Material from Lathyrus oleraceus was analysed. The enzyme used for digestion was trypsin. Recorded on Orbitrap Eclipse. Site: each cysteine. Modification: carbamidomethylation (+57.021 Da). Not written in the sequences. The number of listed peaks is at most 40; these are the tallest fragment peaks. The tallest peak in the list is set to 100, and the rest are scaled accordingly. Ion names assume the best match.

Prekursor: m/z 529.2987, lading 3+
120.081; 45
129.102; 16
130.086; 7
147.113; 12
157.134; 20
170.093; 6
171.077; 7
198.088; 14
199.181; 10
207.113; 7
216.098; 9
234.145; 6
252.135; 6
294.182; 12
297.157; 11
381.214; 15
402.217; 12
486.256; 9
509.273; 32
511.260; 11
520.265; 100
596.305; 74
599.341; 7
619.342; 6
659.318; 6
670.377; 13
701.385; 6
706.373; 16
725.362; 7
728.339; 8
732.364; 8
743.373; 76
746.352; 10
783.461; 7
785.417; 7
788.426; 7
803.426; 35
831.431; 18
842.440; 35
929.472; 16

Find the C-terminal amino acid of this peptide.
That is lysine (K).

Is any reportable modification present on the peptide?
No.

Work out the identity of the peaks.
147.113 y1 | 234.145 y2 | 619.342 y6 | 706.373 y7 | 803.426 y8 | 402.217 y8²⁺ | 701.385 y13²⁺ | 670.377 b6 | 783.461 b7 | 129.102 y1-H2O | 130.086 y1-NH3 | 785.417 y8-H2O | 157.134 a2 | 486.256 int. LEKD

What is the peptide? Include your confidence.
{"ALLEKDIPSGNTISK": "99%"}

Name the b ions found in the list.
b6 and b7.